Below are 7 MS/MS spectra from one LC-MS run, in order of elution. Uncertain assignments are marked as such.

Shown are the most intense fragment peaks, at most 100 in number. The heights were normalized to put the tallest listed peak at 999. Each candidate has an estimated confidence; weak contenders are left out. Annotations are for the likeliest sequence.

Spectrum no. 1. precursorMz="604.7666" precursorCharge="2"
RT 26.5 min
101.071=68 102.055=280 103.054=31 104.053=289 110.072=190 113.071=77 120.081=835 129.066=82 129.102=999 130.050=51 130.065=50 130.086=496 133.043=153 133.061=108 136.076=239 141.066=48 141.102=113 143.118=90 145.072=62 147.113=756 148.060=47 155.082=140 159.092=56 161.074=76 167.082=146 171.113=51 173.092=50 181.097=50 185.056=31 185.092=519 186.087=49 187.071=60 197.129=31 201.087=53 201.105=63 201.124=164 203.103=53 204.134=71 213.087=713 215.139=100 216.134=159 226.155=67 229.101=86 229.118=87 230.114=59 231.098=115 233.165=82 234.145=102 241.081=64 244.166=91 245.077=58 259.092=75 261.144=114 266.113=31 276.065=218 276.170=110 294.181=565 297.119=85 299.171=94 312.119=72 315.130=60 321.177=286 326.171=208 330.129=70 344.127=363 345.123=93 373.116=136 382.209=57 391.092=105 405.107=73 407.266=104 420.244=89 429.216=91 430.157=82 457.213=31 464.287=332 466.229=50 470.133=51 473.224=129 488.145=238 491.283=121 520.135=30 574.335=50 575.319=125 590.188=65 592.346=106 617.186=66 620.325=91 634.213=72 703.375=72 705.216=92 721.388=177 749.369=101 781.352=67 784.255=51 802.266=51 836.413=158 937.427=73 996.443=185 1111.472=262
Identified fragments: 101.071 is Imm-Q, 102.055 is Imm-E, 120.081 is Imm-F, 129.102 is y1-H2O, 130.086 is y1-NH3, 133.043 is Imm-C(cam), 143.118 is int(GL-CO), 147.113 is y1, 171.113 is int(GL), 185.092 is a2, 186.087 is int(QG), 213.087 is b2, 245.077 is int(DE), 276.065 is int(DC(cam)), 276.170 is y2-H2O, 294.181 is y2, 297.119 is int(EQG-H2O), 299.171 is int(QGL), 315.130 is int(EQG), 345.123 is a3, 373.116 is b3, 391.092 is int(DC(cam)D), 405.107 is int(C(cam)DE), 407.266 is y3, 430.157 is int(DEQG), 464.287 is y4, 470.133 is b4-H2O, 488.145 is b4, 520.135 is int(DC(cam)DE), 575.319 is y5-NH3, 592.346 is y5, 617.186 is b5, 703.375 is y6-H2O, 721.388 is y6, 784.255 is b7-H2O, 802.266 is b7, 836.413 is y7, 996.443 is y8, 1111.472 is y9
Suggested sequence: PDC(cam)DEQGLFK
Posterior probability: 0.99
Elemental formula: C51H77N13O19S; Precursor mass error: +0.6 ppm; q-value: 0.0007; Protein: Epithelial cell adhesion molecule (Epcam, Q99JW5)

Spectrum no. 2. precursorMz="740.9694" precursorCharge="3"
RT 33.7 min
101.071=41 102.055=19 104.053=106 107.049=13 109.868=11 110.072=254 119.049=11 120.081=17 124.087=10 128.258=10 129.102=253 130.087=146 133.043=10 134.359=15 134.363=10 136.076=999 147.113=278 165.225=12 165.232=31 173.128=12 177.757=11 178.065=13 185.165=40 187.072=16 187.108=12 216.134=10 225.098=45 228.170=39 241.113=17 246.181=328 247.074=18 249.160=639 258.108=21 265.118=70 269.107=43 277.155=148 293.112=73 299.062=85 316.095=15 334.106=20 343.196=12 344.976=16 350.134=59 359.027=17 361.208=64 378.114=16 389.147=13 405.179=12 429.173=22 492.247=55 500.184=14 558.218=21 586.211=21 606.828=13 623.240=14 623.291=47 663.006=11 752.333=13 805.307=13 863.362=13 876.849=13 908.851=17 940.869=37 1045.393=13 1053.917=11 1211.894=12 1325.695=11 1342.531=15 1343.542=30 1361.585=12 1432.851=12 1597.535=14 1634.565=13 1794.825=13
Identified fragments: 101.071 is Imm-Q, 102.055 is Imm-E, 104.053 is Imm-M, 110.072 is Imm-H, 129.102 is y1-H2O, 130.087 is y1-NH3, 133.043 is Imm-C(cam), 136.076 is Imm-Y, 147.113 is y1, 187.072 is int(EG), 225.098 is int(HS), 228.170 is y2-H2O, 246.181 is y2, 247.074 is int(MD), 249.160 is a2, 258.108 is int(QE), 265.118 is int(YE-CO), 277.155 is b2, 293.112 is int(YE), 343.196 is y3-H2O, 350.134 is int(YEG), 361.208 is y3, 378.114 is int(MMD), 389.147 is int(QEM), 492.247 is y4, 623.291 is y5, 752.333 is y6, 805.307 is y13-NH3++, 863.362 is y7-NH3, 1045.393 is y17-NH3++, 1053.917 is y17++, 1342.531 is y11, 1343.542 is y11 iso1
Suggested sequence: IYEGMM(ox)HSSC(cam)QQEMMDVK isolated at M+1
Posterior probability: 0.50
Competing matches: IYEGM(ox)MHSSC(cam)QQEMMDVK isolated at M+1 (0.50)
Protein: Acyl-protein thioesterase 1 (Lypla1, P97823)

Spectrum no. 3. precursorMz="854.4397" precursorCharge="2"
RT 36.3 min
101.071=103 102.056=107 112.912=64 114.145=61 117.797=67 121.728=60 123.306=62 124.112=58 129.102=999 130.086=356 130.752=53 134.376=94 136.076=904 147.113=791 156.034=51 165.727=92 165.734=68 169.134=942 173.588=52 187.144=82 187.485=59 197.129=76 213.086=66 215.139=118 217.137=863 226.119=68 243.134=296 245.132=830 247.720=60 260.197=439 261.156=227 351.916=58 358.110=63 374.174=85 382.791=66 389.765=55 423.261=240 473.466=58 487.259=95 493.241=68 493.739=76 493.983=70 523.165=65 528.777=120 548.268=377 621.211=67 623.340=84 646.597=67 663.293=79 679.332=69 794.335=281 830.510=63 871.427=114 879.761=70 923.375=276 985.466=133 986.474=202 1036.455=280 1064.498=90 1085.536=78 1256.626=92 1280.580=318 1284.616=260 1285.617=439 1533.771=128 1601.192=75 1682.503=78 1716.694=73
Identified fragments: 101.071 is Imm-Q, 102.056 is Imm-E, 129.102 is y1-H2O, 130.086 is y1-NH3, 136.076 is Imm-Y, 147.113 is y1, 260.197 is y2, 423.261 is y3, 493.241 is b9++, 493.739 is b9++ iso1, 623.340 is y5, 871.427 is b8, 985.466 is b9, 986.474 is b9 iso1, 1256.626 is a12, 1284.616 is b12, 1285.617 is b12 iso1
Suggested sequence: IAQTARDDNVAEYLK isolated at M+1
Posterior probability: 0.85
Elemental formula: C73H119N21O26; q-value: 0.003; Protein: Transmembrane and coiled-coil domains protein 1 (Tmcc1, Q69ZZ6)

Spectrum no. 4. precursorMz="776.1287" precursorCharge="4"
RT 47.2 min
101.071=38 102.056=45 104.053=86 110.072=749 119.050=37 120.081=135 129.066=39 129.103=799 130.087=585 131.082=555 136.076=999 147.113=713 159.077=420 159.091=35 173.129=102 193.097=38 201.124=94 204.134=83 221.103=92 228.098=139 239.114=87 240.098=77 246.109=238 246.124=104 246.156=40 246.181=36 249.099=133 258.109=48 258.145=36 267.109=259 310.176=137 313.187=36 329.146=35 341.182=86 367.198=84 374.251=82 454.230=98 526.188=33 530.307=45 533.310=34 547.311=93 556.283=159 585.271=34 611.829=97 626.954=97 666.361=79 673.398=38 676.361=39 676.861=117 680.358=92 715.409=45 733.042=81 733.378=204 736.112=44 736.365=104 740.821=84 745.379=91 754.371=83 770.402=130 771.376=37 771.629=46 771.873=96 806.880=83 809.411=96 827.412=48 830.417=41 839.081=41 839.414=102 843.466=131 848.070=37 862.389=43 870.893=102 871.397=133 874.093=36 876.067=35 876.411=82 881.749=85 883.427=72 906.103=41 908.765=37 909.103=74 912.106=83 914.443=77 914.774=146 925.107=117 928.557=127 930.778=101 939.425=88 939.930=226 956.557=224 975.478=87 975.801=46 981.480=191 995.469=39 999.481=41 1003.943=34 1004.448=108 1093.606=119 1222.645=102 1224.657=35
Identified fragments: 101.071 is Imm-Q, 102.056 is Imm-E, 104.053 is Imm-M, 110.072 is Imm-H, 129.103 is y1-H2O, 130.087 is y1-NH3, 131.082 is a2, 136.076 is Imm-Y, 147.113 is y1, 159.077 is b2, 173.129 is int(SL-CO), 201.124 is int(SL), 228.098 is b3-H2O, 239.114 is int(HE-CO), 240.098 is int(EQ-H2O), 246.109 is b3, 249.099 is int(HE-H2O), 258.109 is int(EQ), 267.109 is int(HE), 310.176 is y2, 341.182 is b4-H2O, 367.198 is y3, 454.230 is y4, 547.311 is b10++, 556.283 is y9++, 585.271 is y5, 611.829 is b11++, 680.358 is b12++, 715.409 is b7, 736.112 is y24++++, 736.365 is b13-NH3++, 771.376 is precursor-NH3++++, 771.629 is precursor-NH3++++ iso1, 771.873 is precursor-NH3++++ iso2, 839.081 is b21+++, 839.414 is b21+++ iso1, 843.466 is b8, 862.389 is y14-NH3++, 870.893 is y14++, 871.397 is y14++ iso1, 914.443 is y22+++, 914.774 is y22+++ iso1, 928.557 is a9, 930.778 is b24+++, 939.425 is y15++, 939.930 is y15++ iso1, 956.557 is b9, 1003.943 is y16++, 1004.448 is y16++ iso1, 1093.606 is b10, 1222.645 is b11
Suggested sequence: SASLVTRQIHEHEQENELREQMSGYK isolated at M+2
Posterior probability: 0.75
Competing matches: SASLVTRQIHEHEQ(deam)ENELREQMSGYK isolated at M+1 (0.10); SASLVTRQIHEHEQEN(deam)ELREQMSGYK isolated at M+1 (0.10)
Protein: Serine/threonine-protein kinase TAO3 (Taok3, Q8BYC6)

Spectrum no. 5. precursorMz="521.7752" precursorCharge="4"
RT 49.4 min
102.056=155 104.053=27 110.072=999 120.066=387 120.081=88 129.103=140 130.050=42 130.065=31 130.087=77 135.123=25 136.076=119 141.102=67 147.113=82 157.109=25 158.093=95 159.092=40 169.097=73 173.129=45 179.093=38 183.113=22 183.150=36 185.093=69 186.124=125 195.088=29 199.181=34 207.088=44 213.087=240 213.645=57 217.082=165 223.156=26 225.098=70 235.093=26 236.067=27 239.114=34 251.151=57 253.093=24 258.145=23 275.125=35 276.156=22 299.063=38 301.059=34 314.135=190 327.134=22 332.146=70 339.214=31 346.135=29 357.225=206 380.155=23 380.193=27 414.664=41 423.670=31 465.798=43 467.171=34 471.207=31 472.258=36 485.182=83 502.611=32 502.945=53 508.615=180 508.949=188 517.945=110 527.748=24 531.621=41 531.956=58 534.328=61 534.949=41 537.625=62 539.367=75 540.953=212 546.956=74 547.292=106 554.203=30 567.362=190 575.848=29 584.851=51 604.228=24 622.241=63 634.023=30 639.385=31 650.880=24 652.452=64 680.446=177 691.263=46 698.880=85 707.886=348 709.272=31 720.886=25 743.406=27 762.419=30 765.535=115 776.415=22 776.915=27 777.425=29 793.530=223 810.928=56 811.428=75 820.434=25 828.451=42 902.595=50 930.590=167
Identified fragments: 102.056 is y1-H2O, 104.053 is Imm-M, 110.072 is Imm-H, 120.066 is y1, 185.093 is int(SP), 207.088 is int(HS-H2O), 213.087 is int(PD), 217.082 is y2-H2O, 223.156 is int(LH-CO), 225.098 is int(HS), 235.093 is y2, 239.114 is int(HT), 251.151 is int(LH), 253.093 is int(DH), 275.125 is int(HH), 314.135 is y3-H2O, 332.146 is y3, 339.214 is b3-H2O, 357.225 is b3, 465.798 is b8++, 472.258 is b12+++, 485.182 is int(HTMD), 517.945 is b13+++, 534.328 is b9++, 539.367 is a5, 546.956 is b14+++, 547.292 is b14+++ iso1, 567.362 is b5, 575.848 is b10-H2O++, 584.851 is b10++, 652.452 is a6, 680.446 is b6, 698.880 is b12-H2O++, 707.886 is b12++, 765.535 is a7, 776.415 is b13++, 776.915 is b13++ iso1, 793.530 is b7, 810.928 is b14-H2O++, 811.428 is b14-H2O++ iso1, 902.595 is a8, 930.590 is b8
Suggested sequence: RLSPLLLHHTMDHSIPDT isolated at M+1
Posterior probability: 0.99
Elemental formula: C91H147N27O27S; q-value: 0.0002; Protein: Syntenin-2 (Sdcbp2, Q99JZ0)

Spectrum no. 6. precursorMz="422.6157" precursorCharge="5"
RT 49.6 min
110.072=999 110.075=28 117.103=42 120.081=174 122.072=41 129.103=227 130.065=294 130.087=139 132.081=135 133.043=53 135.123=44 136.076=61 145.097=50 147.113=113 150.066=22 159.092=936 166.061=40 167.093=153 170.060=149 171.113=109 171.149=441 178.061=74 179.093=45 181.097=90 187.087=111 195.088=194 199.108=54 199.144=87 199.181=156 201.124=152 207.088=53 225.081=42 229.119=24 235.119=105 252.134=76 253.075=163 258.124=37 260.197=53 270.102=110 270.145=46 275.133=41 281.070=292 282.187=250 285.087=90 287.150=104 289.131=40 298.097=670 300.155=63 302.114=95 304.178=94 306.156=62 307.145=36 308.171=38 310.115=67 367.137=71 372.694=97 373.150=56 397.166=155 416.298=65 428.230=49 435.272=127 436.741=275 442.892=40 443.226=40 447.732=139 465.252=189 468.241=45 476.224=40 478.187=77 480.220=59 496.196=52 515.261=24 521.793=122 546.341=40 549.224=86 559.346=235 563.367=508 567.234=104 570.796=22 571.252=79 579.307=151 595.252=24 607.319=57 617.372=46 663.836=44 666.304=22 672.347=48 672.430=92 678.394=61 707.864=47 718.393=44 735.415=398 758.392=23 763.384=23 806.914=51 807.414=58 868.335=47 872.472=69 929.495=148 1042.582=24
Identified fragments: 110.072 is Imm-H, 120.081 is Imm-F, 129.103 is y1-H2O, 130.087 is y1-NH3, 133.043 is Imm-C(cam), 147.113 is y1, 159.092 is Imm-W, 167.093 is int(GH-CO), 171.113 is int(LG), 171.149 is a2, 181.097 is int(PT-H2O), 195.088 is int(GH), 199.108 is int(PT), 199.144 is b2, 201.124 is int(DL-CO), 229.119 is int(DL), 235.119 is int(HP), 252.134 is int(PTA-H2O), 258.124 is int(AW), 260.197 is y2, 270.102 is int(C(cam)H-CO), 270.145 is int(PTA), 282.187 is y4++, 298.097 is int(C(cam)H), 302.114 is int(WD), 304.178 is int(FR), 308.171 is int(LGH), 310.115 is int(HGD), 367.137 is int(GHGD), 373.150 is int(AWD), 397.166 is int(VC(cam)H), 416.298 is y3, 428.230 is y7-NH3++, 436.741 is y7++, 465.252 is y8++, 476.224 is int(GDFR), 496.196 is int(C(cam)HPT), 521.793 is y9++, 546.341 is y4-NH3, 563.367 is y4, 570.796 is y10-NH3++, 571.252 is int(PTAWD), 579.307 is y10++, 663.836 is y11-NH3++, 672.347 is y11++, 678.394 is y5, 707.864 is y12++, 718.393 is y6-NH3, 735.415 is y6, 758.392 is y13++, 806.914 is y14++, 807.414 is y14++ iso1, 872.472 is y7, 929.495 is y8, 1042.582 is y9
Suggested sequence: VVC(cam)HPTAWDLGHGDFRIK isolated at M+1
Posterior probability: 0.99
Elemental formula: C95H142N28O25S; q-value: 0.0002; Protein: Angiotensin-converting enzyme 2 (Ace2, Q8R0I0)

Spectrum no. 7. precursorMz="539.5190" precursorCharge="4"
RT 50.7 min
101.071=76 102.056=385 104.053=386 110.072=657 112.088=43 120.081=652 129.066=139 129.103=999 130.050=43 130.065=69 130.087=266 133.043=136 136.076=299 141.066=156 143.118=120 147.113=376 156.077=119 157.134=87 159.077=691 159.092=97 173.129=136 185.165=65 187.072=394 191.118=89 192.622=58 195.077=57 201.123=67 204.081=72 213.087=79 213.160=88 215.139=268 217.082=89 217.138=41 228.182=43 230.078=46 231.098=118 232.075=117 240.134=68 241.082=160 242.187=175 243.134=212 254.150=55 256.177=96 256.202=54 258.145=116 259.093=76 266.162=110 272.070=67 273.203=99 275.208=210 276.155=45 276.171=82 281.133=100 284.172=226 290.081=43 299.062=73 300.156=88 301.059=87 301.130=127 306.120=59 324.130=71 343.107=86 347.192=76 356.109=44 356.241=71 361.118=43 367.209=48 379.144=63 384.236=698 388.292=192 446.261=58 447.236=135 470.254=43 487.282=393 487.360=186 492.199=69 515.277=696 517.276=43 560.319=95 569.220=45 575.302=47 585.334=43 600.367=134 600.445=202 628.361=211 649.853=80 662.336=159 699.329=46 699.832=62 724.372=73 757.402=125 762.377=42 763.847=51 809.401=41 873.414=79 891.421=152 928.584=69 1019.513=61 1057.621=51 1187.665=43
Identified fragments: 101.071 is Imm-Q, 102.056 is Imm-E, 104.053 is Imm-M, 110.072 is Imm-H, 112.088 is Imm-R-NH3, 120.081 is Imm-F, 129.103 is y1-H2O, 130.087 is y1-NH3, 133.043 is Imm-C(cam), 136.076 is Imm-Y, 147.113 is y1, 192.622 is b3++, 228.182 is a2, 256.177 is b2, 258.145 is b4++, 266.162 is y2-H2O, 284.172 is y2, 343.107 is int(EC(cam)A-H2O), 356.241 is a3, 361.118 is int(EC(cam)A), 367.209 is b3-NH3, 379.144 is int(C(cam)AF), 384.236 is b3, 447.236 is y3, 487.282 is a4, 515.277 is b4, 560.319 is y4, 600.367 is a5, 628.361 is b5, 699.329 is y11++, 699.832 is y11++ iso1, 757.402 is b6, 762.377 is y6, 763.847 is y12++, 873.414 is y7-H2O, 891.421 is y7, 1019.513 is y8
Suggested sequence: RVQMLEC(cam)AFKESDIYHK isolated at M+1
Posterior probability: 0.99
Elemental formula: C94H148N26O28S2; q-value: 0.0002; Protein: ATP-binding cassette sub-family G member 5 (Abcg5, Q99PE8)

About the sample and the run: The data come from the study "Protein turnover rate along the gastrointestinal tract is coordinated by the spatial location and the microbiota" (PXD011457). This sample is of Mus musculus origin. The proteins had been digested by trypsin. Dissociation method: HCD.